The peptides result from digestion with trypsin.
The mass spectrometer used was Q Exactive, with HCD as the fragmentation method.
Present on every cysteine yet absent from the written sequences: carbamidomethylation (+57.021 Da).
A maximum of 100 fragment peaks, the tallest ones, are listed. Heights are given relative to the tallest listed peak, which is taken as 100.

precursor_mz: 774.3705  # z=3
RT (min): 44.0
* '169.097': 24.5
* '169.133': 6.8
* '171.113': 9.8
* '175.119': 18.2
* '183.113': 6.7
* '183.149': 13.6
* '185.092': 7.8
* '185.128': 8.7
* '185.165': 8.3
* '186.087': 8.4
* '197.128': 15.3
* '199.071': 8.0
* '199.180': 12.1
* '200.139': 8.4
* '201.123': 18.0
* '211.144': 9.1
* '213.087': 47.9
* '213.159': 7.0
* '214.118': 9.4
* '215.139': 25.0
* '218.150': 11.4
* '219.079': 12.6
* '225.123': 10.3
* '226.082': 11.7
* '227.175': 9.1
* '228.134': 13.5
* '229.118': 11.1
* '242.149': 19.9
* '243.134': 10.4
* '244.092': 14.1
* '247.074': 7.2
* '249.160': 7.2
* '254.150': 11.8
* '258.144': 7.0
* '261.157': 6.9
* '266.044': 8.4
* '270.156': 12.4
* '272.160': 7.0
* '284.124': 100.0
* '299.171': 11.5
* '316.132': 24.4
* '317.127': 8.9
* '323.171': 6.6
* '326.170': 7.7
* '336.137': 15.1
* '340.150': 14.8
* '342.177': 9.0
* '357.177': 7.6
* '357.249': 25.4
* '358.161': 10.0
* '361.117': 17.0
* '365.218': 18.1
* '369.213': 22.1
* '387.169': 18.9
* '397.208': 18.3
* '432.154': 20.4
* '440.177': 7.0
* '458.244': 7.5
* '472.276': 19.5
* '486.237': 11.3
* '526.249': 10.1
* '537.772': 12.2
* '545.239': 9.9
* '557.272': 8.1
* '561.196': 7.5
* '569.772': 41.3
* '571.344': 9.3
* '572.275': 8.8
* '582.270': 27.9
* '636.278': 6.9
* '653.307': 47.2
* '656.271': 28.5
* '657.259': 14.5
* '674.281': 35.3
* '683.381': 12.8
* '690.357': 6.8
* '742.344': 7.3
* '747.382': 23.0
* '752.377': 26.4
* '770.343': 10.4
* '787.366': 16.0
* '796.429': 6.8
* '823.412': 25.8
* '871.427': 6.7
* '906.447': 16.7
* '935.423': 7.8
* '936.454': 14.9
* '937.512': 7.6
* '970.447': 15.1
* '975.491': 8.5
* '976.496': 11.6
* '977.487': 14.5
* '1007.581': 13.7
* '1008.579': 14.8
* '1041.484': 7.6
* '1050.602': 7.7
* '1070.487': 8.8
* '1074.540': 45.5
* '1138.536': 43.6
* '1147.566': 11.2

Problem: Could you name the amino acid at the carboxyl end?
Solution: Lysine, symbol K.

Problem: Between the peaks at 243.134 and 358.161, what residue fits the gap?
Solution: A gap of 115.027 fits aspartate (D), residue mass 115.027.

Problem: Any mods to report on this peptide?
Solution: Yes. Modification(s): oxidation on M14.

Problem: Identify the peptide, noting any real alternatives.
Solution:
1. EIDMNAIPDALPAM(+15.99)AVAGCFAK, 99%

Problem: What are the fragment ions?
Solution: 183.113 (y3++), 200.139 (y2-H2O), 201.123 (y2-NH3), 215.139 (a2), 218.150 (y2), 225.123 (b2-H2O), 228.134 (internal VAG), 242.149 (internal AVA), 243.134 (b2), 284.124 (internal PDA), 299.171 (internal NAI), 316.132 (internal PAM(+15.99)), 317.127 (internal MNA), 326.170 (internal IPD), 340.150 (b3-H2O), 358.161 (b3), 361.117 (internal DMN), 365.218 (y3), 387.169 (internal PAM(+15.99)A), 397.208 (internal AIPD), 432.154 (internal DMNA), 486.237 (internal PAM(+15.99)AV), 537.772 (y11-CH4SO++), 557.272 (internal PAM(+15.99)AVA), 569.772 (y11++), 582.270 (y5), 636.278 (y6-NH3), 653.307 (y6), 656.271 (b6-H2O), 657.259 (b6-NH3), 674.281 (b6), 752.377 (y7), 770.343 (b7-NH3), 787.366 (b7), 823.412 (y8), 906.447 (y9-CH4SO), 970.447 (y9), 977.487 (y10-CH4SO), 1041.484 (y10), 1070.487 (b10), 1074.540 (y11-CH4SO), 1138.536 (y11)

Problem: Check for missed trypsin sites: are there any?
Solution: No missed sites.